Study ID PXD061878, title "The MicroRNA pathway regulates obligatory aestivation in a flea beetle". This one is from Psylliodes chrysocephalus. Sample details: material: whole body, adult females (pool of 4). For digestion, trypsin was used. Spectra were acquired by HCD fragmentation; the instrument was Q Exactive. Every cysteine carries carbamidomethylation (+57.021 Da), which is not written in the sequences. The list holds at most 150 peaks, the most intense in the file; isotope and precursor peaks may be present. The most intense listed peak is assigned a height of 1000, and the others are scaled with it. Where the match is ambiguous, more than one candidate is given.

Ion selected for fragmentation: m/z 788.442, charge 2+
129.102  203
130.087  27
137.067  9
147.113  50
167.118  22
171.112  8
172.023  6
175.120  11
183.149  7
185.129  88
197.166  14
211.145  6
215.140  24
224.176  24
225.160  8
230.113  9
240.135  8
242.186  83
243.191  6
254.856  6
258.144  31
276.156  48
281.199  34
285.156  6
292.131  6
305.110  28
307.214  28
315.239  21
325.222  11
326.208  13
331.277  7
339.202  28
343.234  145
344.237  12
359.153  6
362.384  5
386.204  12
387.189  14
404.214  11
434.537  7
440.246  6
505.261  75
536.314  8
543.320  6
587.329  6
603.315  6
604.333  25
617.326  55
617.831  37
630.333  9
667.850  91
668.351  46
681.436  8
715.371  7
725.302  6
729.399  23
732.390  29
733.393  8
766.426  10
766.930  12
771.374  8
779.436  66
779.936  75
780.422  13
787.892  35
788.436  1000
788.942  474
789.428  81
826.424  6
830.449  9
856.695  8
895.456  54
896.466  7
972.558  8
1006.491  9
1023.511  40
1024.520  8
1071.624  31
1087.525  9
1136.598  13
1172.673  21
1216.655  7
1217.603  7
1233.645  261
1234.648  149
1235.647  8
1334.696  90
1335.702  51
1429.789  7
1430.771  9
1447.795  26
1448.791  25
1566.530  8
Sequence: KLTPLQYQVTQEK
Probability correct: 99%
Alternatives: none
Modifications: none
Theoretical neutral mass: 1574.8668 Da
Bonds covered: 12 of 12
Protein match: Peptide-methionine (R)-S-oxide reductase (PSYICH_LOCUS863, A0A9P0CBJ6)
Position in protein: 15-27
Species: Psylliodes chrysocephalus
Measured neutral mass: 1574.869 Da
Order taken from the database: none
Labelled peaks: 788.436 [precursor^2]; 788.942 [precursor^2+i]; 1233.645 [y10]; 129.102 [y1-18]; 1234.648 [y10+i]; 343.234 [b3]; 667.850 [y11^2]; 1334.696 [y11]; 242.186 [b2]; 779.936 [precursor-17^2]; 505.261 [y4]; 779.436 [precursor-18^2]; 617.326 [y10^2]; 895.456 [y7]; 1335.702 [y11+i]; 147.113 [y1]; 276.156 [y2]; 668.351 [y11^2+i]; 1023.511 [y8]; 617.831 [y10^2+i]; 1071.624 [b9]; 258.144 [y2-18]; 732.390 [y6]; 339.202 [int. PLQ]; 130.087 [y1-17]; 1447.795 [y12]; 1448.791 [y12+i]; 604.333 [y5]; 224.176 [b2-18]; 215.140 [int. LT]; 729.399 [int. PLQYQV]; 1172.673 [b10]; 315.239 [a3]; 387.189 [y3-17]; 1136.598 [y9]; 326.208 [b3-17]; 386.204 [y3-18]; 344.237 [b3+i]; 404.214 [y3]; 325.222 [b3-18]; 1430.771 [y12-17]; 1006.491 [y8-17]; 230.113 [int. TQ]; 972.558 [b8]; 681.436 [b6]; 733.393 [y6+i]; 536.314 [b9^2]; 1024.520 [y8+i]; 1235.647 [y10+2i]; 225.160 [b2-17]; 1429.789 [b12]; 183.149 [int. PL-28]; 896.466 [y7+i]; 715.371 [y6-17]; 211.145 [int. PL]; 243.191 [b2+i]; 292.131 [int. QY]